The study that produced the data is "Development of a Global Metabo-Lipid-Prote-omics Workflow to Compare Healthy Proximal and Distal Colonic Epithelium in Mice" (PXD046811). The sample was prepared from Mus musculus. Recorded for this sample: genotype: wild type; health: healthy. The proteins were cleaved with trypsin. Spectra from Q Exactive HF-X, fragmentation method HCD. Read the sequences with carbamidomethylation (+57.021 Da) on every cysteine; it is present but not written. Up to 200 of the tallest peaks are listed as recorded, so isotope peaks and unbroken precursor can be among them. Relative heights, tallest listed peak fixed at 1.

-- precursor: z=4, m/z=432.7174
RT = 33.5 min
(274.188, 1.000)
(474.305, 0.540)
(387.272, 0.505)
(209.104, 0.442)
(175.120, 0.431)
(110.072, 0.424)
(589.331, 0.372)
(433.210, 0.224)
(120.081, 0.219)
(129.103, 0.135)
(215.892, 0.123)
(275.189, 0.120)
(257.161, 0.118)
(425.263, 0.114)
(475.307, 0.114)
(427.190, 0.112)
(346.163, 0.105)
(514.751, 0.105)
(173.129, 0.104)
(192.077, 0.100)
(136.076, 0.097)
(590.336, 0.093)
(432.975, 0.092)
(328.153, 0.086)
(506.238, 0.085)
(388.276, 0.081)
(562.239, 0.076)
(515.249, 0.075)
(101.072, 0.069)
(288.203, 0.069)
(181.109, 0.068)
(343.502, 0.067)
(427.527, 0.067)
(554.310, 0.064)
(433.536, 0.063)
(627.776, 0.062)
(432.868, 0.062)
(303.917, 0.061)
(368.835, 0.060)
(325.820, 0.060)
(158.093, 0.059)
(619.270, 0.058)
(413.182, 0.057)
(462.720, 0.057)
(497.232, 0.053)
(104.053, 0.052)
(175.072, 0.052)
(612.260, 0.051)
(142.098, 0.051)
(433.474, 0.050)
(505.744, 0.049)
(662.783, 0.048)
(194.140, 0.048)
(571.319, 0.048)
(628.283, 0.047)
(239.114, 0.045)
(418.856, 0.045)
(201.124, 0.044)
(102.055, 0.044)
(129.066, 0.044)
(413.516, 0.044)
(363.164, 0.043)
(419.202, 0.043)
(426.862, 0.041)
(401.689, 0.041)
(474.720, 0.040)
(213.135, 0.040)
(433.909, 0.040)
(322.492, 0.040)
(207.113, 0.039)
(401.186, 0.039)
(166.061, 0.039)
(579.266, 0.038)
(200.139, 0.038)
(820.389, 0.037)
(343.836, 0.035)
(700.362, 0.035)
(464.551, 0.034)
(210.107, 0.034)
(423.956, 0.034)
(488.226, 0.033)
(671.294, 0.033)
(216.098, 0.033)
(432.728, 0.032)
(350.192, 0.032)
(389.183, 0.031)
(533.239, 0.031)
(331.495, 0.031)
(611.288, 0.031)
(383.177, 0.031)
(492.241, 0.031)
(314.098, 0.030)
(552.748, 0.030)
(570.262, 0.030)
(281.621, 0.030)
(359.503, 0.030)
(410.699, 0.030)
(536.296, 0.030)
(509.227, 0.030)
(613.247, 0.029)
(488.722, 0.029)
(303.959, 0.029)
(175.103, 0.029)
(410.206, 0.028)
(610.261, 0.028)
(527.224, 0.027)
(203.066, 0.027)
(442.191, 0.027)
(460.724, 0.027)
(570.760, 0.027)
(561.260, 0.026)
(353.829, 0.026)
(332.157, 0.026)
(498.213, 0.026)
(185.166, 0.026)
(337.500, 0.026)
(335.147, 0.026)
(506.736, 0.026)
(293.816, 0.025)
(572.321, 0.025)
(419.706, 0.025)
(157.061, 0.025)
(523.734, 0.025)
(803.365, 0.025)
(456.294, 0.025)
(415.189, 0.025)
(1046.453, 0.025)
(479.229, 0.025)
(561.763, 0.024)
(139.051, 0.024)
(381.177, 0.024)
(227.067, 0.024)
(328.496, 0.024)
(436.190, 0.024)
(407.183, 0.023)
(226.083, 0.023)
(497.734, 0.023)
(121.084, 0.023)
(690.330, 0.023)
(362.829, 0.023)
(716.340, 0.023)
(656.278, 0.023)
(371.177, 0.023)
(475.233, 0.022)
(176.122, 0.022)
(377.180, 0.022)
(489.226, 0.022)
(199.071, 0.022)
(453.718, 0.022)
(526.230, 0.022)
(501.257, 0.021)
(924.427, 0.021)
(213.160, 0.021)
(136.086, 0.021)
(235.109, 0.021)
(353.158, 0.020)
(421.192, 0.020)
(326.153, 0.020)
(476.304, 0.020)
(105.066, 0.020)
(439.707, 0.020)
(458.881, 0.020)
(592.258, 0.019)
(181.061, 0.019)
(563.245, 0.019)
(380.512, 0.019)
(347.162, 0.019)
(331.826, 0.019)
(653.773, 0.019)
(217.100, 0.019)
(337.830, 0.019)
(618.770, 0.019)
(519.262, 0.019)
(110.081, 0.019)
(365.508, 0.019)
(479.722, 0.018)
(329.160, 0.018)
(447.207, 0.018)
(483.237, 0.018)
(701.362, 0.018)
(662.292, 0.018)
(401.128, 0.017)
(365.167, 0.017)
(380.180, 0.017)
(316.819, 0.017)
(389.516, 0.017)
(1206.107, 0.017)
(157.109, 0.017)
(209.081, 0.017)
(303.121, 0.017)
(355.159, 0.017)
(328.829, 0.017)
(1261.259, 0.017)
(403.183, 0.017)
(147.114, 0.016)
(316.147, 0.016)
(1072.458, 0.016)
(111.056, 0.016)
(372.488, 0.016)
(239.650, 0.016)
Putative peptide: AHHTDKFSSQDSIVR
Confidence: secure
Elemental formula: C73H114N24O25 | Theoretical neutral mass: 1726.8387 Da | Mass error: +1.0 ppm | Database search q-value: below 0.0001
Identified fragments: imm(Q) (101.07), imm(H) (110.07), imm(F) (120.08), imm(F) isotope (121.08), internal SS-H2O (157.06), y1-H2O (157.11), y1-NH3 (158.09), internal SI-CO (173.13), internal SS (175.07), y1 (175.12), y1 isotope (176.12), a2 (181.11), internal IV-CO (185.17), y3++ (194.14), internal SI (201.12), internal DS (203.07), internal FS-CO (207.11), b2 (209.10), b2 isotope (210.11), internal IV (213.16), internal SQ (216.10), internal FS (235.11), internal HT (239.11), y2-NH3 (257.16), y2 (274.19), y2 isotope (275.19), b5++ (281.62), b3-H2O (328.15), b3-H2O isotope (329.16), b9+++ (337.83), b3 (346.16), y6-H2O++ (350.19), b10+++ (380.51), y3 (387.27), y3 isotope (388.28), b11+++ (418.86), b7++ (419.20), b7++ isotope (419.71), b4 (447.21), b8-H2O++ (453.72), y4-H2O (456.29), b8++ (462.72), y4 (474.31), y4 isotope (475.31), b9-H2O++ (497.23), b9-H2O++ isotope (497.73), b9++ (506.24), b9++ isotope (506.74), b10-H2O++ (561.26), b10-H2O++ isotope (561.76), b5 (562.24), b5 isotope (563.25), b10++ (570.26), b10++ isotope (570.76), y5-H2O (571.32), y5-H2O isotope (572.32), y5 (589.33), y5 isotope (590.34), b11-H2O++ (618.77), b11-NH3++ (619.27), b11++ (627.78), b11++ isotope (628.28), b12-H2O++ (662.29), b12-NH3++ (662.78), b12++ (671.29), b6 (690.33), y6-NH3 (700.36), y6-NH3 isotope (701.36), b8 (924.43)